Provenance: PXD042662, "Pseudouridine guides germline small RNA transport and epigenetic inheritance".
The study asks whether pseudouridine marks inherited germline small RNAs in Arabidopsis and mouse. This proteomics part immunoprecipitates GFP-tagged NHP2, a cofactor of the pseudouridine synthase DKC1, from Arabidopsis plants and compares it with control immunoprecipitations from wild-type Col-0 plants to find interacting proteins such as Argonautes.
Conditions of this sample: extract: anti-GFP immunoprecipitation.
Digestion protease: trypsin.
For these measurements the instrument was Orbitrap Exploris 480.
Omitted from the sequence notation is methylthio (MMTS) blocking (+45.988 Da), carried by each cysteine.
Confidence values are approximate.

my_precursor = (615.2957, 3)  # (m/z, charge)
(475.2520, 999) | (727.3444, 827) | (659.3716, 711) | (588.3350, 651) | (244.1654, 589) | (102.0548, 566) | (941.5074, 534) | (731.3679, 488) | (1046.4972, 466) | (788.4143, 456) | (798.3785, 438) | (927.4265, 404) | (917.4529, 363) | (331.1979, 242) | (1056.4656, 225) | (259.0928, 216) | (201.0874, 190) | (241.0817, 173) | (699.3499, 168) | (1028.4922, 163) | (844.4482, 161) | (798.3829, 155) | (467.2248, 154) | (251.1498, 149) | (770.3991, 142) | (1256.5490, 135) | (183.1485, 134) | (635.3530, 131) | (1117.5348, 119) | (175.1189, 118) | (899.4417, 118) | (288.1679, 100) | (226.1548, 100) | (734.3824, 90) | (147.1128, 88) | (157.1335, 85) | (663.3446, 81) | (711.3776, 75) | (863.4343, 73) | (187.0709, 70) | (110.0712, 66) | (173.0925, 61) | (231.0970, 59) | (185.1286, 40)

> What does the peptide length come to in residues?
Its length is 17 residues.

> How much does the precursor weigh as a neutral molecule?
1842.865 Da, found by subtracting 1.00728 from the m/z and multiplying the difference by 3.

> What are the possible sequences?
LHSEM[+15.9949]IAEEEAIGSSPK, high, 99%

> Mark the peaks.
Imm-E (102.0548); Imm-H (110.0712); y1 (147.1128); internal-IA-28 (157.1335); internal-AE-28 (173.0925); internal-IA (185.1286); internal-AE (201.0874); y2-18 (226.1548); internal-EE-28 (231.0970); internal-EE-18 (241.0817); y2 (244.1654); b2 (251.1498); internal-EE (259.0928); y3 (331.1979); b4 (467.2248); y5 (475.2520); y6 (588.3350); y7 (659.3716); b6-64 (663.3446); a6 (699.3499); b6 (727.3444); b7-64 (734.3824); y8-18 (770.3991); y8 (788.4143); b7 (798.3829); y9-18 (899.4417); y9 (917.4529); b8 (927.4265); y10-18 (1028.4922); y10 (1046.4972); b9 (1056.4656); y11 (1117.5348); b11 (1256.5490)

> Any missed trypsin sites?
There are none.